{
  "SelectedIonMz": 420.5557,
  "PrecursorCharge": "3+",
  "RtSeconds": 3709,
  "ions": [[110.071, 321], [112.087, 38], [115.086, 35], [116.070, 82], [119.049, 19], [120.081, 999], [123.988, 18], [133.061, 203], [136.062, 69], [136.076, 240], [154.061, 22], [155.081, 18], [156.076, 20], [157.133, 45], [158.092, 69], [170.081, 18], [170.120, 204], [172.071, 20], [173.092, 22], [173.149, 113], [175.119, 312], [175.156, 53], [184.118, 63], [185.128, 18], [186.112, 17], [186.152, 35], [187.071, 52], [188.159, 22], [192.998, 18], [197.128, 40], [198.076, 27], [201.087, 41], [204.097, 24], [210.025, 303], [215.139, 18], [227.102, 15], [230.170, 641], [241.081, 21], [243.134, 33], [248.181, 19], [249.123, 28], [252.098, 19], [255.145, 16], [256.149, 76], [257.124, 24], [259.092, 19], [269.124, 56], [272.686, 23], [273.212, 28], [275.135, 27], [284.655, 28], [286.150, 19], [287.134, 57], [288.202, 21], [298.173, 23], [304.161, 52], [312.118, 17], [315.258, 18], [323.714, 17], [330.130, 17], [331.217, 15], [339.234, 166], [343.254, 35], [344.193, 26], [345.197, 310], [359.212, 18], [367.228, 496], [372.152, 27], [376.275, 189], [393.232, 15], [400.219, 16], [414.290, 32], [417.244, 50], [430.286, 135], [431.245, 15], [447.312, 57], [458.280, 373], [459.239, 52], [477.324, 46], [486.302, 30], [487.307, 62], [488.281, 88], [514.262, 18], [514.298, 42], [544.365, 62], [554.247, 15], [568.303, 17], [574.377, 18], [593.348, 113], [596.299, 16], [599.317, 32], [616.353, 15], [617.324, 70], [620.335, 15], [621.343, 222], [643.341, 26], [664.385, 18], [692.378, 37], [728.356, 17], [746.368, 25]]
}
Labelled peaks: 175.119 -> y1 +R; 304.161 -> y2 +E; 417.244 -> y3 +I; 488.281 -> y4 +A; 617.324 -> y5 +Q[+0.9840]; 746.368 -> y6 +E; 367.228 -> b1 +[+229.1629]-H; 184.118 -> b1 2+; 514.298 -> b2 +F; 643.341 -> b3 +E; 158.092 -> y1-NH3; 286.150 -> y2-H2O; 287.134 -> y2-NH3; 400.219 -> y3-NH3; 599.317 -> y5-H2O; 728.356 -> y6-H2O; 339.234 -> a1; 486.302 -> a2; 312.118 -> internal EQ[+0.9840]A-H2O; 330.130 -> internal EQ[+0.9840]A; 110.071 -> imm H; 112.087 -> imm R-NH3; 120.081 -> imm F; 230.170 -> intact tag
Peptide call: [+229.1629]-HFEQ[+0.9840]AIER (high)
PTMs: a TMT 6/10/11-plex tag on the N-terminus and deamidation on Q4
Chemical formula: C53[13C]4H87N14[15N]O17
Matched intensity: 46%
Bonds covered: 7 of 7
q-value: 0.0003
Order taken from the database: none

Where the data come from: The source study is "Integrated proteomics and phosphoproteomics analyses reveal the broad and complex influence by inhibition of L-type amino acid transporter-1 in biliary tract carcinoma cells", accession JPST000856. This one is from Homo sapiens. Conditions of this sample: strain: HuCCT1; material: biliary tract cancer cells; extract: whole proteome. Digest: trypsin. Mass spectrometer: Q Exactive.